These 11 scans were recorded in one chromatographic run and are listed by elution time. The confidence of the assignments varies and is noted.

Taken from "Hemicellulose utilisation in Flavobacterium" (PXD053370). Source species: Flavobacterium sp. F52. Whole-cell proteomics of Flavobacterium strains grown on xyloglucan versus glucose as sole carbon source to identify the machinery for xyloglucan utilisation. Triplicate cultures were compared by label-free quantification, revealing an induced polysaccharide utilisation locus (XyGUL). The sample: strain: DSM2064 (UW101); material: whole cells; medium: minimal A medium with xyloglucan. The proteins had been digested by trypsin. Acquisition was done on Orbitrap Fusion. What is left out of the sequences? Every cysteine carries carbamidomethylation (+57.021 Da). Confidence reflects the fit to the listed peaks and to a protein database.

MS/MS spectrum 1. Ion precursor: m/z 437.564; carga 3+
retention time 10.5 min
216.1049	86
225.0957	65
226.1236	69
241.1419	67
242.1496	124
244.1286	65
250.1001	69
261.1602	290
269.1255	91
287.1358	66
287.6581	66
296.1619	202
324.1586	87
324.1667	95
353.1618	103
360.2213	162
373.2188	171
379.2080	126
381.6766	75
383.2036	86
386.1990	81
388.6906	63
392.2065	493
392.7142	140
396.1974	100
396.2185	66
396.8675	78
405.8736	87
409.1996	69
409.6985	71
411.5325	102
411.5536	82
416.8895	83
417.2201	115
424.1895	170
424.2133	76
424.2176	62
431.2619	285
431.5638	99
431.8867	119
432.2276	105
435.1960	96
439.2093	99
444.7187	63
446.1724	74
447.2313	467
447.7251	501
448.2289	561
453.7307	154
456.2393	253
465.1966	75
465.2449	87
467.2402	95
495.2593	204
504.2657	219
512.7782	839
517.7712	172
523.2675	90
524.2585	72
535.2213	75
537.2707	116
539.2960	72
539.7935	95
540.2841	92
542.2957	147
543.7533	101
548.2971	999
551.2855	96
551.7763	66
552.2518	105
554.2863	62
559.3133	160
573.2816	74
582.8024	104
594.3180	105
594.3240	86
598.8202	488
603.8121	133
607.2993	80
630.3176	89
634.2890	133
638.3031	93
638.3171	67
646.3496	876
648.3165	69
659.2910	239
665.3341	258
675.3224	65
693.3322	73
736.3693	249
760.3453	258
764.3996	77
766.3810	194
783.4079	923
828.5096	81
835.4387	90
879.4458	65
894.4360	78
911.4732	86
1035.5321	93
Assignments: 261.1602 -> y2 +NK | 360.2213 -> y3 +V | 431.2619 -> y4 +A | 559.3133 -> y5 +Q | 646.3496 -> y6 +S | 783.4079 -> y7 +H | 392.2065 -> y7^2 | 911.4732 -> y8 +Q | 456.2393 -> y8^2 | 512.7782 -> y9^2 +L | 548.2971 -> y10^2 +A | 598.8202 -> y11^2 +T | 287.1358 -> b3 +NTA | 665.3341 -> b6 +LQH | 582.8024 -> b11^2 | 244.1286 -> y2-17 | 542.2957 -> y5-17 | 766.3810 -> y7-17 | 383.2036 -> y7-18^2 | 894.4360 -> y8-17 | 447.2313 -> y8-18^2 | 447.7251 -> y8-17^2 | 504.2657 -> y9-17^2 | 539.2960 -> y10-18^2 | 539.7935 -> y10-17^2 | 269.1255 -> b3-18 | 648.3165 -> b6-17 | 324.1667 -> b6-18^2 | 431.5638 -> prec-18^3 | 431.8867 -> prec-17^3 | 225.0957 -> internal HS | 242.1496 -> internal LQ | 379.2080 -> internal LQH | 386.1990 -> internal SQAV | 424.1895 -> internal HSQA | 448.2289 -> y8-17^2 iso1
ID: NTALQHSQAVNK, probability 99%

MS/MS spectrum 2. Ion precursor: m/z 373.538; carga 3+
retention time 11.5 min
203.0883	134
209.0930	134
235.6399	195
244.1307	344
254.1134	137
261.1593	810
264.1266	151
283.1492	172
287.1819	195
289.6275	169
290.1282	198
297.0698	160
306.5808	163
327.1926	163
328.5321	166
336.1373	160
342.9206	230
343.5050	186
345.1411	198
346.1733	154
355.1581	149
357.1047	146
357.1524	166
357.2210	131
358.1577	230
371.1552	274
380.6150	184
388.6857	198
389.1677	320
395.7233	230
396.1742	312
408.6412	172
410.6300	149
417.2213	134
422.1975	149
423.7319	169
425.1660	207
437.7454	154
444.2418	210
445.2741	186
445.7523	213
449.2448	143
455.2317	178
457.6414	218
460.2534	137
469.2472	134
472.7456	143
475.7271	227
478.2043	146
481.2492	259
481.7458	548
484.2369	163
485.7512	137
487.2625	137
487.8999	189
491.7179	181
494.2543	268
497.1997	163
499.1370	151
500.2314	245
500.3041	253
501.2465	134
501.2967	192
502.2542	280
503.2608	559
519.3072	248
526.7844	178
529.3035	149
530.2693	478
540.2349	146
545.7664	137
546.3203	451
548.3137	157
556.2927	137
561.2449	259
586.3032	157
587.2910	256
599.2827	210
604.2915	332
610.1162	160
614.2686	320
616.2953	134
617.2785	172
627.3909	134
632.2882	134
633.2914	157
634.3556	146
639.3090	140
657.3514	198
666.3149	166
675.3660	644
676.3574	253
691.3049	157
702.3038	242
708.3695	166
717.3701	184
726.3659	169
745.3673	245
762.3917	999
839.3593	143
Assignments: 445.2741 -> y4 | 546.3203 -> y5 +T | 675.3660 -> y6 +E | 762.3917 -> y7 +S | 445.7523 -> y8^2 +K | 503.2608 -> y9^2 +D | 444.2418 -> b4 | 745.3673 -> b7 +ETA | 244.1307 -> y2-17 | 657.3514 -> y6-18 | 494.2543 -> y9-18^2 | 717.3701 -> a7
ID: IDKSETALNK, probability 99%

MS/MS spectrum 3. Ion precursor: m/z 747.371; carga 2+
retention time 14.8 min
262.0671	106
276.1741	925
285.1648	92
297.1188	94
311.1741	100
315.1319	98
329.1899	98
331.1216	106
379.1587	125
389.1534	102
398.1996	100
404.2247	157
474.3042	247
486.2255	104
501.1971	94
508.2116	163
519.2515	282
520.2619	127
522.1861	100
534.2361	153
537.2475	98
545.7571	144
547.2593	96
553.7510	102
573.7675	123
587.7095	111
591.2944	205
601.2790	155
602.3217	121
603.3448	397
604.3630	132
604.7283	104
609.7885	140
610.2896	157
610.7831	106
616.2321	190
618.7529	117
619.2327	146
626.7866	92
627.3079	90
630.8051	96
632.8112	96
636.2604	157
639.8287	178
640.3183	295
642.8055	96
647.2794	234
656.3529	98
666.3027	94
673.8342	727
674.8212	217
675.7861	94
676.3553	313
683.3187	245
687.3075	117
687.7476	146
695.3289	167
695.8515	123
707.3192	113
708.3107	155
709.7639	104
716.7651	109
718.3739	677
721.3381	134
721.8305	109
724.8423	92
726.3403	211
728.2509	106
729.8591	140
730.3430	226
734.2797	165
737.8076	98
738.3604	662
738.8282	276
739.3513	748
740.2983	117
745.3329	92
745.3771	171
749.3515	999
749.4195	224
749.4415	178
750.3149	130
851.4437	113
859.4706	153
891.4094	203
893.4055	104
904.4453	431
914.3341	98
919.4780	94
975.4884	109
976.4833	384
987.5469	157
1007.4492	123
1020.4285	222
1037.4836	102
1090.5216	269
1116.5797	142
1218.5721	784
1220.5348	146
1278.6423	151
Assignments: 474.3042 -> y4 | 603.3448 -> y5 +E | 718.3739 -> y6 +D | 904.4453 -> y7 +W | 975.4884 -> y8 +A | 1090.5216 -> y9 +D | 545.7571 -> y9^2 | 1218.5721 -> y10 +Q | 609.7885 -> y10^2 | 673.8342 -> y11^2 +K | 276.1741 -> b2 +FK | 404.2247 -> b3 +Q | 519.2515 -> b4 +D | 891.4094 -> b7 +AWD | 1020.4285 -> b8 +E | 537.2475 -> b9-18^2 | 601.2790 -> b10-18^2 | 738.3604 -> prec-18^2 | 315.1319 -> internal QDA | 610.2896 -> y10^2 iso1
ID: FKQDAWDEAQKK, probability 99%

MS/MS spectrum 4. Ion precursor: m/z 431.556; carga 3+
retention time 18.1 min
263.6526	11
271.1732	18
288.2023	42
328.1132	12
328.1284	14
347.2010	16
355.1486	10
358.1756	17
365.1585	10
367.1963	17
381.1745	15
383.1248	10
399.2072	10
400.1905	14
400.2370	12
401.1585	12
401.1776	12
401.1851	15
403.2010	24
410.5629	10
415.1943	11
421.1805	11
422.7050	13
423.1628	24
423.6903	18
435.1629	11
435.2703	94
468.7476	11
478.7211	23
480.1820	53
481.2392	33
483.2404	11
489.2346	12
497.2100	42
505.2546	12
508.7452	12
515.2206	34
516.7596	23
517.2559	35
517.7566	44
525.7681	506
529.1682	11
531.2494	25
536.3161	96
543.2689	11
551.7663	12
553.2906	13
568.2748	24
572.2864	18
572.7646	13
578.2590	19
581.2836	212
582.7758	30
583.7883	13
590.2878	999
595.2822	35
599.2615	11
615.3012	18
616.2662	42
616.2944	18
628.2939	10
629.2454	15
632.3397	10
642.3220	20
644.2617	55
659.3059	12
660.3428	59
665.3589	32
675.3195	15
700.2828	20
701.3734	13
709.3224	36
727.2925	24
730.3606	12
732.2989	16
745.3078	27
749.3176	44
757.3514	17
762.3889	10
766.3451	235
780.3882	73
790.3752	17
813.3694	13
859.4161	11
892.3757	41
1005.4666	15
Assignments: 288.2023 -> y2 +IR | 435.2703 -> y3 +F | 536.3161 -> y4 +T | 665.3589 -> y5 +E | 780.3882 -> y6 +D | 468.7476 -> y7^2 +R | 525.7681 -> y8^2 +N | 590.2878 -> y9^2 +E | 628.2939 -> b5 | 757.3514 -> b6 +E | 1005.4666 -> b8 +TF | 271.1732 -> y2-17 | 516.7596 -> y8-18^2 | 517.2559 -> y8-17^2 | 581.2836 -> y9-18^2 | 421.1805 -> b7-17^2 | 400.1905 -> internal ENR | 401.1776 -> internal RDE | 515.2206 -> internal ENRD | 517.7566 -> y8-17^2 iso1
ID: LENRDETFIR, probability 99%

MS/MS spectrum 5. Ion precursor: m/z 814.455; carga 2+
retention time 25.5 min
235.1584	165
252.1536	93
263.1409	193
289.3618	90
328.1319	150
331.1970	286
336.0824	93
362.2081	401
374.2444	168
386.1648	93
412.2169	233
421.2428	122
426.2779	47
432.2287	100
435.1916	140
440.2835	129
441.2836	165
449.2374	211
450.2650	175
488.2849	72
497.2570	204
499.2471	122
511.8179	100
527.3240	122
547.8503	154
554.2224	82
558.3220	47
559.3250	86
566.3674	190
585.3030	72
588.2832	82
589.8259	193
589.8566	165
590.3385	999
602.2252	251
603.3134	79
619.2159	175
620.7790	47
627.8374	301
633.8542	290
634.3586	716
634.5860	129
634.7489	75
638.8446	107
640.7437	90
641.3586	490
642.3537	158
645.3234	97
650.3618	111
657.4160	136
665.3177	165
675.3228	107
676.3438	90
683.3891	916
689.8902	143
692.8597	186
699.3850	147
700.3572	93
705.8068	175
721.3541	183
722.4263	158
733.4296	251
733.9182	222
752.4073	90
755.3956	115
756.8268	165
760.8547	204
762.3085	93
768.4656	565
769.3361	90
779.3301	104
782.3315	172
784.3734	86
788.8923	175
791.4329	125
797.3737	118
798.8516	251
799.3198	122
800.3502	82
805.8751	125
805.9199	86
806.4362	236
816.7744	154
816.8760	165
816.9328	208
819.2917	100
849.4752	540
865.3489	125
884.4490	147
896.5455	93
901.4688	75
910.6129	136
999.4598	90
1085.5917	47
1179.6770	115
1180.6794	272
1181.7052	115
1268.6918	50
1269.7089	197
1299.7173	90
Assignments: 331.1970 -> y3 +PSK | 558.3220 -> y6 +GGL | 768.4656 -> y8 +PL | 896.5455 -> y9 +K | 1179.6770 -> y12 +PEG | 590.3385 -> y12^2 | 633.8542 -> y13^2 +S | 683.3891 -> y14^2 +V | 263.1409 -> b2 +YV | 362.2081 -> b3 +V | 449.2374 -> b4 +S | 675.3228 -> b6 +PE | 426.2779 -> y4-18 | 421.2428 -> a4 | 412.2169 -> internal PEGK
ID: YVVSPEGKPLGGLPSK, probability 99%

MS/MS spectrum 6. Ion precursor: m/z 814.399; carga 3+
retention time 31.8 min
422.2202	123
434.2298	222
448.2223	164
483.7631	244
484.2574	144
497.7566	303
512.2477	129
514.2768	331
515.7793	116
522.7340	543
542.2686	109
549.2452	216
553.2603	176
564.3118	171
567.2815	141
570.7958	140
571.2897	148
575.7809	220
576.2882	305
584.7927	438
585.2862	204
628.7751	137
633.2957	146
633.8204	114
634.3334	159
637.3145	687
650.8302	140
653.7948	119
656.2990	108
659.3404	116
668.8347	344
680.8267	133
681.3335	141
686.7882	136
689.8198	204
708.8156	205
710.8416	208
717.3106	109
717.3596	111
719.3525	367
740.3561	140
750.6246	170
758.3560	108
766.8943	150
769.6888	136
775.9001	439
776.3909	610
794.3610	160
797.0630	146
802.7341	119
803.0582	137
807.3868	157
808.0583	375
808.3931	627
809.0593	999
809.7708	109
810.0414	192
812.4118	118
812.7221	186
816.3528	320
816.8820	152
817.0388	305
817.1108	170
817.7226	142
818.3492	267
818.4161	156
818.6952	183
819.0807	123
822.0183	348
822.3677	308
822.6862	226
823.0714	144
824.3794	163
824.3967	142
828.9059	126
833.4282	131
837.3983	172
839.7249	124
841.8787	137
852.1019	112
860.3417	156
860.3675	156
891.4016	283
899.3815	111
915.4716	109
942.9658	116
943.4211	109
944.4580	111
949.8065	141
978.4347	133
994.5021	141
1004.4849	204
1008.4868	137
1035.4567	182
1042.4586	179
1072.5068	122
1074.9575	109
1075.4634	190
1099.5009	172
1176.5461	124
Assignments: 549.2452 -> y4 | 891.4016 -> y7 +DNI | 1004.4849 -> y8 +I | 553.2603 -> y9^2 +T | 1176.5461 -> y10 +A | 637.3145 -> y11^2 +P | 680.8267 -> y12^2 +S | 634.3334 -> b5 | 448.2223 -> b7^2 +NF | 994.5021 -> b8 +V | 497.7566 -> b8^2 | 584.7927 -> b10^2 +SS | 668.8347 -> b12^2 +PA | 719.3525 -> b13^2 +T | 775.9001 -> b14^2 +I | 833.4282 -> b15^2 +D | 758.3560 -> y6-18 | 575.7809 -> b10-18^2 | 576.2882 -> b10-17^2 | 710.8416 -> b13-17^2 | 766.8943 -> b14-18^2 | 824.3967 -> b15-18^2 | 808.3931 -> prec-18^3 | 681.3335 -> y12^2 iso1
ID: RAYKDNFVSSPATIDNIMNER, probability 99%

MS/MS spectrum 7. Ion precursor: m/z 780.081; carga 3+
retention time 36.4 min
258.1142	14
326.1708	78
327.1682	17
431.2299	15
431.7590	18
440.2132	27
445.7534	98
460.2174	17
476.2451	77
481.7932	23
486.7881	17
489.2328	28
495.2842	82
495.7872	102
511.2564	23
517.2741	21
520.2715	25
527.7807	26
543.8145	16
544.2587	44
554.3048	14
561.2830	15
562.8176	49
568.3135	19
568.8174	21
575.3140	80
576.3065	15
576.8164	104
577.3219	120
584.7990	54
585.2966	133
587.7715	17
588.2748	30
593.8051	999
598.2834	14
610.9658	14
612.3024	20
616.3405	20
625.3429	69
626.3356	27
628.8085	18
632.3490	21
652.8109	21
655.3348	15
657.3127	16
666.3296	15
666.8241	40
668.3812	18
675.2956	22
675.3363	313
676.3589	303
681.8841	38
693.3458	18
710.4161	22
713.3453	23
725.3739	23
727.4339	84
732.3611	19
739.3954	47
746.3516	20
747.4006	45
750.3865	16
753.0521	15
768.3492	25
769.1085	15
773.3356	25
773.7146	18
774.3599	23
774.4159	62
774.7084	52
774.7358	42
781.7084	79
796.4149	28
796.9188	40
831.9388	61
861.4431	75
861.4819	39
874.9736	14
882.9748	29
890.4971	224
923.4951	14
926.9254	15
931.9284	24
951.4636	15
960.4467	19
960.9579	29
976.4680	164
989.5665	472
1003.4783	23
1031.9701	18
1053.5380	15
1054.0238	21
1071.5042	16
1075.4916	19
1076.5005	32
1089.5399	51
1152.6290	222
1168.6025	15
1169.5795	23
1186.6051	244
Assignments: 476.2451 -> y4 | 575.3140 -> y5 +V | 676.3589 -> y6 +T | 747.4006 -> y7 +A | 861.4431 -> y8 +N | 431.2299 -> y8^2 | 976.4680 -> y9 +D | 1089.5399 -> y10 +L | 1186.6051 -> y11 +P | 593.8051 -> y11^2 | 675.3363 -> y12^2 +Y | 727.4339 -> b7 | 890.4971 -> b8 +Y | 445.7534 -> b8^2 | 989.5665 -> b9 +V | 495.2842 -> b9^2 | 1152.6290 -> b10 +Y | 576.8164 -> b10^2 | 625.3429 -> b11^2 +P | 681.8841 -> b12^2 +L | 739.3954 -> b13^2 +D | 796.4149 -> b14^2 +N | 831.9388 -> b15^2 +A | 1168.6025 -> y11-18 | 1169.5795 -> y11-17 | 584.7990 -> y11-18^2 | 585.2966 -> y11-17^2 | 666.3296 -> y12-18^2 | 666.8241 -> y12-17^2 | 616.3405 -> b11-18^2 | 326.1708 -> internal PLD | 440.2132 -> internal PLDN | 489.2328 -> internal YPLD | 495.7872 -> b9^2 iso1 | 577.3219 -> b10^2 iso1 | 796.9188 -> b14^2 iso1
ID: KPTLSSLYVYPLDNATVNQSK, probability 99%

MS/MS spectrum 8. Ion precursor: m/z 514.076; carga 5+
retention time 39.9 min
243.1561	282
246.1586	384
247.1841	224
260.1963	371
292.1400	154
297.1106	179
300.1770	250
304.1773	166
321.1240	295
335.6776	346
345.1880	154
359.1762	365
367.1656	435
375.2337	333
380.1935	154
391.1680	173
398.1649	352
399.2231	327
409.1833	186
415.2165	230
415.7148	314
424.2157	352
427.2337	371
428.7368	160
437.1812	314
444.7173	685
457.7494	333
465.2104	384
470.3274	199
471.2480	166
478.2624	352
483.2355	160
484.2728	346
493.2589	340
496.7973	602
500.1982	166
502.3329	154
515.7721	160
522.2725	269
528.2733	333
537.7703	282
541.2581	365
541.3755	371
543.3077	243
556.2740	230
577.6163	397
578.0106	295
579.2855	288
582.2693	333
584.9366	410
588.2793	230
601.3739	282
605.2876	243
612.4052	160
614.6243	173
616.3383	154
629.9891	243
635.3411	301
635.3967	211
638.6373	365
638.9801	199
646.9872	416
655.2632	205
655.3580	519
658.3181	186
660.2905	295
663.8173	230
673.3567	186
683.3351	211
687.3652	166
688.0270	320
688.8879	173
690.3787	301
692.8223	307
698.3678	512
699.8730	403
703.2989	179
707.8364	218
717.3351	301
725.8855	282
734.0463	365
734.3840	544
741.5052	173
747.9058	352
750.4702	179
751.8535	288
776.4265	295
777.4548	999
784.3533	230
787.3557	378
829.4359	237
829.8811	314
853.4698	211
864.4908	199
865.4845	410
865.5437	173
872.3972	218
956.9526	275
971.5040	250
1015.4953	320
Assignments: 260.1963 -> y2 +IK | 470.3274 -> y4 +PL | 541.3755 -> y5 +A | 612.4052 -> y6 +A | 375.2337 -> y7^2 +H | 698.3678 -> y12^2 | 747.9058 -> y13^2 +V | 635.3411 -> b6 | 971.5040 -> b10
ID: AIAIHEAGHATVSWMLEHAAPLIK, probability 90%

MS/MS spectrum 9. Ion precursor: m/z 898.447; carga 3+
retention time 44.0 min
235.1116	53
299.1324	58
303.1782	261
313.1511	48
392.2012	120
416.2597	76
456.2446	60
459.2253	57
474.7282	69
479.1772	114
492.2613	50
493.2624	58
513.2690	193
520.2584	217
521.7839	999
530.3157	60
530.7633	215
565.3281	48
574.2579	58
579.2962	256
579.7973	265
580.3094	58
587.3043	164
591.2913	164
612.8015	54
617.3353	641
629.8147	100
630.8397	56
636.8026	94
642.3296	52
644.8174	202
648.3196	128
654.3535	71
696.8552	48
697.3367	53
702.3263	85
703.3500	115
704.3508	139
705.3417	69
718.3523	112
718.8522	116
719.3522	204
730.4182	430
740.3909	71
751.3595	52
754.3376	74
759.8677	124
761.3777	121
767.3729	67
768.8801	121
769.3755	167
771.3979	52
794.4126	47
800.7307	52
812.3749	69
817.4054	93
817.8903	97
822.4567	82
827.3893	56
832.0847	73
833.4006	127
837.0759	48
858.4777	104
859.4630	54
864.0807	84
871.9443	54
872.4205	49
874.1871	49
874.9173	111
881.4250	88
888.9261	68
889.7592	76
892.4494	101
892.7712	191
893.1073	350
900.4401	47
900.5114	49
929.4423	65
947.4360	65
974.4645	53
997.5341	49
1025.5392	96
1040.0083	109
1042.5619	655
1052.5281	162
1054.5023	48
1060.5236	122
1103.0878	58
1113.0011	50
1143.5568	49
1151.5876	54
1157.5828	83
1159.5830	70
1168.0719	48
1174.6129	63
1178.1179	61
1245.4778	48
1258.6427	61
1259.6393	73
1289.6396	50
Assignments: 303.1782 -> y3 +AGR | 416.2597 -> y4 +L | 617.3353 -> y6 +SN | 730.4182 -> y7 +I | 858.4777 -> y8 +Q | 1042.5619 -> y10 +PS | 521.7839 -> y10^2 | 1157.5828 -> y11 +D | 579.2962 -> y11^2 | 1258.6427 -> y12 +T | 629.8147 -> y12^2 | 703.3500 -> y13^2 +F | 817.4054 -> y15^2 +LD | 1151.5876 -> y22^2 | 392.2012 -> b3 +FML | 520.2584 -> b4 +Q | 591.2913 -> b5 +A | 648.3196 -> b6 +G | 719.3522 -> b7 +A | 833.4006 -> b8 +N | 947.4360 -> b9 +N | 1060.5236 -> b10 +L | 513.2690 -> y5-17 | 1025.5392 -> y10-17 | 574.2579 -> b5-17 | 702.3263 -> b7-17 | 929.4423 -> b9-18 | 492.2613 -> a4 | 892.4494 -> prec-18^3 | 892.7712 -> prec-17^3 | 313.1511 -> internal PSQ | 456.2446 -> internal NLLD | 479.1772 -> internal DFTD | 579.7973 -> y11^2 iso1 | 893.1073 -> prec-17^3 iso1 | 1259.6393 -> y12 iso1
ID: FMLQAGANNLLDFTDPSQISNLAGR, probability 99%

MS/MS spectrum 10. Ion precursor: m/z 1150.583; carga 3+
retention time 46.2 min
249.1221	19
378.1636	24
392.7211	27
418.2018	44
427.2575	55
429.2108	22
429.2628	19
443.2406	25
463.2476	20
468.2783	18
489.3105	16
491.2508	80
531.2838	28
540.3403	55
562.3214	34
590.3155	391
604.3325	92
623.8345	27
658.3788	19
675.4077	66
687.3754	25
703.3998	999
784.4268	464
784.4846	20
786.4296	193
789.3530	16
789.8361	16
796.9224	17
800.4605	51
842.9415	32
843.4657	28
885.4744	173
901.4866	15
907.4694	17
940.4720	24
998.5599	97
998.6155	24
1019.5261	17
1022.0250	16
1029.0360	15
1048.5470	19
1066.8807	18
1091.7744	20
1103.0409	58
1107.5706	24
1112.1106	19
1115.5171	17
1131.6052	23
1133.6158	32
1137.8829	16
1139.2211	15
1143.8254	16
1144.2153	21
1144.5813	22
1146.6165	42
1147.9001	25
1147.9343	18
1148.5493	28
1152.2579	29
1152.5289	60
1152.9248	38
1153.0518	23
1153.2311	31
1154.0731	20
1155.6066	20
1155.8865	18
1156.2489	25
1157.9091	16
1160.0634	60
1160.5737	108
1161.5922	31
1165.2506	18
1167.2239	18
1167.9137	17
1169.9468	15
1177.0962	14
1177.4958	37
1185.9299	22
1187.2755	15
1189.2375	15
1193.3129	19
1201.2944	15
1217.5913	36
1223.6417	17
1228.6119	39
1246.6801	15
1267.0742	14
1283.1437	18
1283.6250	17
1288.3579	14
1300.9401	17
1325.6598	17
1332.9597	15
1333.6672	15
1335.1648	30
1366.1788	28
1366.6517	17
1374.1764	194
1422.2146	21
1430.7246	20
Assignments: 418.2018 -> y4 | 531.2838 -> y5 +L | 687.3754 -> y7 +GV | 784.4268 -> y8 +P | 392.7211 -> y8^2 | 885.4744 -> y9 +T | 443.2406 -> y9^2 | 998.5599 -> y10 +L | 1246.6801 -> y12 +TF | 623.8345 -> y12^2 | 842.9415 -> y16^2 | 907.4694 -> y17^2 +E | 1160.0634 -> y22^2 | 1325.6598 -> y25^2 +PSF | 1374.1764 -> y26^2 +P | 1430.7246 -> y27^2 +L | 378.1636 -> b3 +YDV | 491.2508 -> b4 +L | 590.3155 -> b5 +V | 703.3998 -> b6 +L | 800.4605 -> b7 +P | 1131.6052 -> b10 +PSF | 1103.0409 -> y21-17^2 | 1422.2146 -> y27-17^2 | 562.3214 -> a5 | 675.4077 -> a6 | 1144.5813 -> prec-18^3 | 249.1221 -> internal TF | 429.2108 -> internal PPSF | 1160.5737 -> y22^2 iso1
ID: YDVLVLPPSFPYGGMENPNLTFLTPGVLAGDR, probability 45% or YDVLVLPPSFPYGGMENPNLTFLTPGVIAGDR, probability 45%
The sequence fits with Ile and with Leu.

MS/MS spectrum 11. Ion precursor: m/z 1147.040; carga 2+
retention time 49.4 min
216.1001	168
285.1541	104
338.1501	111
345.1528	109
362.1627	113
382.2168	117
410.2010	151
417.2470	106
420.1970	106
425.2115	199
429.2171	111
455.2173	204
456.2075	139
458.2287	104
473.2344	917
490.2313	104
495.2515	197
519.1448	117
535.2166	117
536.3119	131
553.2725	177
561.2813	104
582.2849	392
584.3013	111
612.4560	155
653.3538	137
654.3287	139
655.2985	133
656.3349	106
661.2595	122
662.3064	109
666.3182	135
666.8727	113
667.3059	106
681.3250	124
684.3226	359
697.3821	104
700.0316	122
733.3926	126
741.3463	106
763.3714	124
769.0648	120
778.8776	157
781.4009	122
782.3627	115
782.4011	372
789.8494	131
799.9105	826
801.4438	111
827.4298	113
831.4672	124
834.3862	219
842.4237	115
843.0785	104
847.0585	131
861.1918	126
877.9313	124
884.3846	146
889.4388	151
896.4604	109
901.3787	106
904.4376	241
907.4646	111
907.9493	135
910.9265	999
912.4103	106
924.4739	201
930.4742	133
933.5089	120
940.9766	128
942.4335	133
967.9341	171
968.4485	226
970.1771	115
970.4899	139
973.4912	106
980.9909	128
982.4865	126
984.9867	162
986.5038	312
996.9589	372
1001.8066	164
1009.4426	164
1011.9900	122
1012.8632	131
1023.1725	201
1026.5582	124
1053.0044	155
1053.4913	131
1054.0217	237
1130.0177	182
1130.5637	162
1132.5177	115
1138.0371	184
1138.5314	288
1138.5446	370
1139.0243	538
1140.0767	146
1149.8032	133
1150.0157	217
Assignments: 495.2515 -> y4 | 582.2849 -> y5 +S | 782.4011 -> y7 +SI | 986.5038 -> y9 +GF | 910.9265 -> y16^2 | 967.9341 -> y17^2 +N | 1053.0044 -> y19^2 +IG | 473.2344 -> b5 | 684.3226 -> b7 +PN | 1132.5177 -> y10-17 | 455.2173 -> b5-18 | 456.2075 -> b5-17 | 553.2725 -> b6-17 | 666.3182 -> b7-18 | 667.3059 -> b7-17 | 763.3714 -> b8-18 | 656.3349 -> a7 | 1138.0371 -> prec-18^2 | 1138.5314 -> prec-17^2 | 285.1541 -> internal IGN | 1138.5446 -> prec-18^2 iso1 | 1139.0243 -> prec-17^2 iso1
ID: TSIGNPNPDFTYGFSISANYK, probability 90%